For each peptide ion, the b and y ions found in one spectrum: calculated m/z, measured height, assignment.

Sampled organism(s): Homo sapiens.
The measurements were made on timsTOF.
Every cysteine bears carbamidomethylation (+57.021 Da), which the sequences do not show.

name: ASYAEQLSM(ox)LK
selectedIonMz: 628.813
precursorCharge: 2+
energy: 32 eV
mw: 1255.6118
m_z: [393.177, 407.232, 494.264, 522.219, 607.348, 735.407, 763.362, 864.450, 935.487, 1098.550, 1185.582]
I: [75, 100, 75, 50, 64, 98, 68, 64, 99, 58, 47]
assignment: ["b4", "y3", "y4", "b5", "y5", "y6", "b7", "y7", "y8", "y9", "y10"]

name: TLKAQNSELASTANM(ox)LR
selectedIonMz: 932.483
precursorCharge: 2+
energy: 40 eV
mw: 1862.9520
m_z: [414.271, 542.330, 549.281, 620.318, 656.373, 721.366, 808.398, 872.447, 879.435, 1121.562, 1208.594, 1244.648]
I: [100, 73, 61, 25, 63, 66, 60, 85, 52, 65, 39, 51]
assignment: ["b4", "b5", "y4", "y5", "b6", "y6", "y7", "b8", "y8", "y10", "y11", "b12"]

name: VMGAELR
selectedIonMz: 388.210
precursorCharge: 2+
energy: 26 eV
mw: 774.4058
m_z: [288.203, 417.246, 488.283, 545.304, 676.345]
I: [21, 8, 15, 100, 30]
assignment: ["y2", "y3", "y4", "y5", "y6"]

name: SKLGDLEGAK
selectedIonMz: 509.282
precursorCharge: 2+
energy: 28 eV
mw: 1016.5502
m_z: [404.214, 501.267, 517.298, 632.325, 689.346, 802.430, 871.452]
I: [51, 78, 100, 75, 80, 30, 35]
assignment: ["y4", "b5", "y5", "y6", "y7", "y8", "b9"]

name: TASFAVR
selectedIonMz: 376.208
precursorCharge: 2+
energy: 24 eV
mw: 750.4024
m_z: [274.187, 345.224, 492.293, 577.298, 579.325, 650.362]
I: [16, 38, 15, 10, 100, 11]
assignment: ["y2", "y3", "y4", "b6", "y5", "y6"]

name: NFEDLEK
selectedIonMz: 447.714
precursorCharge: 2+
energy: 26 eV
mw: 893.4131
m_z: [262.119, 276.155, 389.239, 391.161, 504.266, 633.309, 780.377]
I: [33, 27, 27, 21, 25, 100, 33]
assignment: ["b2", "y2", "y3", "b3", "y4", "y5", "y6"]

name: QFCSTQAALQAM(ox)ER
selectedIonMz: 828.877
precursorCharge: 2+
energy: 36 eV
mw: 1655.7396
m_z: [451.197, 522.234, 650.293, 752.303, 763.377, 834.414, 894.377, 905.451, 1134.557, 1381.620]
I: [60, 95, 92, 51, 97, 94, 90, 100, 79, 59]
assignment: ["y3", "y4", "y5", "b6", "y6", "y7", "b8", "y8", "y10", "y12"]

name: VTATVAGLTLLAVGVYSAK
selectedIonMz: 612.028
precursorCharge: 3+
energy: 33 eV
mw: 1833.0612
m_z: [468.245, 624.335, 723.404, 794.441, 1020.609, 1121.656]
I: [93, 98, 73, 100, 60, 59]
assignment: ["y4", "y6", "y7", "y8", "y10", "y11"]

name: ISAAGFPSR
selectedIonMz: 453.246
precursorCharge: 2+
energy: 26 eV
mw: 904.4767
m_z: [272.160, 359.204, 506.272, 563.294, 634.331, 705.368, 792.400]
I: [33, 35, 11, 45, 84, 25, 100]
assignment: ["b3", "y3", "y4", "y5", "y6", "y7", "y8"]